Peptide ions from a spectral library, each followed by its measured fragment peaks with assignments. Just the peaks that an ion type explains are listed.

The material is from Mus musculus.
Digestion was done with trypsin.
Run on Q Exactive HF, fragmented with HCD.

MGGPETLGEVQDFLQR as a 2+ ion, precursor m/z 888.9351
120.081:100 immonium F
1091.550:87 y9
175.119:52 y1
563.332:30 y4
1204.633:27 y10
806.413:26 y6
905.488:22 y7
212.104:22 internal-GGP
341.146:20 internal-GGPE
284.124:19 internal-GPE
1305.688:14 y11
678.357:14 y5
158.092:13 y1-17
1034.515:13 y8
Confidence in the match: near certain, 99%

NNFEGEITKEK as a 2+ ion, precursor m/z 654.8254
229.093:100 b2
804.445:70 y7
120.081:69 immonium F
129.102:68 y1-18
212.067:57 b2-17
933.486:52 y8
1080.557:42 y9
376.161:41 b3
505.299:33 y4
359.133:27 b3-17
258.145:25 y2-18
147.113:23 y1
404.251:22 y3
618.383:20 y5
276.155:20 y2
915.479:17 y8-18
130.086:16 y1-17
401.203:13 internal-GEIT
201.099:10 a2
Confidence in the match: near certain, 99%

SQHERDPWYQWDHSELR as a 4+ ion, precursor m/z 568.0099
136.076:100 immonium Y
175.119:27 y1
288.202:22 y2
159.092:19 immonium W
641.338:16 y5
504.280:14 y4
321.172:12 y5^2+
756.364:10 y6
216.097:10 b2
377.166:9 b6^2+
942.436:7 y7
685.308:6 y15^3+
Confidence in the match: near certain, 99%

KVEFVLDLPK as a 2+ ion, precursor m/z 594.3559
129.102:100 y1-18
244.166:57 y2
147.113:18 y1
226.155:14 y2-18
357.250:12 y3
130.086:11 y1-17
376.186:11 internal-VEF
120.081:9 immonium F
328.186:7 internal-VLD
211.144:6 b2-17
475.254:6 internal-VEFV
960.539:5 y8
210.160:5 b2-18
228.171:5 b2
585.364:4 y5
342.203:4 internal-LDL
339.202:4 b3-18
Confidence in the match: near certain, 99%

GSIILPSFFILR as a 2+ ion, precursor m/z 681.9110
879.508:100 y7
240.134:64 b3-18
199.181:44 internal-II-28
258.145:40 b3
120.081:34 immonium F
371.229:24 b4
992.594:24 y8
343.234:18 a4
353.218:17 b4-18
175.119:17 y1
227.175:17 internal-II
1105.679:9 y9
201.123:8 internal-SI
440.255:7 y7^2+
782.459:6 y6
173.129:5 internal-SI-28
862.484:4 y7-17
230.150:4 a3
861.498:4 y7-18
695.421:3 y5
332.159:3 internal-PSF
Confidence in the match: near certain, 99%

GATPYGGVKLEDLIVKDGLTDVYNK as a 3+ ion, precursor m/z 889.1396
129.102:100 y1-18
136.076:53 immonium Y
261.157:33 y2
1024.487:25 y9
424.219:23 y3
813.104:22 y22^3+ 13C
909.469:22 y8
147.113:19 y1
230.113:18 b3
523.290:18 y4
1152.590:16 y10
812.769:13 y22^3+
244.128:13 y2-17
130.086:13 y1-17
1251.673:12 y11
1218.666:12 y22^2+
129.066:10 b2
576.795:9 y10^2+
1088.599:9 y20^2+
212.104:7 b3-18
1188.610:7 b12
474.236:7 internal-PYGGV
1301.688:7 b13
739.372:6 y6
Confidence in the match: near certain, 99%